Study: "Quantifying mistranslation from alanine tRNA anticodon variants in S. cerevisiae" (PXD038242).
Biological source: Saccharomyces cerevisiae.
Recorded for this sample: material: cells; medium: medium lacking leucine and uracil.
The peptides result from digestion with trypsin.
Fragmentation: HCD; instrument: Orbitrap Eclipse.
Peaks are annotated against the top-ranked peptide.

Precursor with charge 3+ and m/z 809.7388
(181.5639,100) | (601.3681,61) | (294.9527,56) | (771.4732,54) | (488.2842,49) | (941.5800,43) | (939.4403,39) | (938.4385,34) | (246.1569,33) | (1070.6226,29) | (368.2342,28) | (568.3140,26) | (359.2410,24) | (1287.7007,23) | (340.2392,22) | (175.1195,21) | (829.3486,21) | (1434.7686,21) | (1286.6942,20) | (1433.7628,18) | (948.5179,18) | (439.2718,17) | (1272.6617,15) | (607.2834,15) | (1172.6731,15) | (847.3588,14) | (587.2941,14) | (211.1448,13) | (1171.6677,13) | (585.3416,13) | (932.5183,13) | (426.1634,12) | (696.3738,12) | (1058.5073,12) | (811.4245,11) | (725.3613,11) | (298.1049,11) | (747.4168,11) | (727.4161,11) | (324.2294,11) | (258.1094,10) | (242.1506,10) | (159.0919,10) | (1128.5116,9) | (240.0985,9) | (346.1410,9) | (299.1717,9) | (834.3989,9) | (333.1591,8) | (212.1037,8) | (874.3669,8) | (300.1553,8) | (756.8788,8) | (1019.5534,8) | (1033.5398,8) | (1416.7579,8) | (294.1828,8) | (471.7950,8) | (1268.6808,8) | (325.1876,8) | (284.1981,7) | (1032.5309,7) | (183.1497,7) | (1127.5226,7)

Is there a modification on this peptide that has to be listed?
Affirmative: acetylation on K14 and acetylation on K15.

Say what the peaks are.
m/z 175.1195: y1+
m/z 246.1569: y2+
m/z 298.1049: b3-H2O+
m/z 333.1591: internal-FAN
m/z 359.2410: y3+
m/z 426.1634: b4-H2O+
m/z 488.2842: y4+
m/z 601.3681: y5+
m/z 771.4732: y6+
m/z 829.3486: b8-H2O+
m/z 847.3588: b8+
m/z 941.5800: y7+
m/z 1070.6226: y8+
m/z 1171.6677: y9+
m/z 1172.6731: y9+ M+1
m/z 1268.6808: y10-H2O+
m/z 1286.6942: y10+
m/z 1287.7007: y10+ M+1
m/z 1433.7628: y11+
m/z 1434.7686: y11+ M+1

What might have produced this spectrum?
1) EGEQFANAFFDTEK[+42.0106]K[+42.0106]IEIAR [90%]

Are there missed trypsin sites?
No missed sites.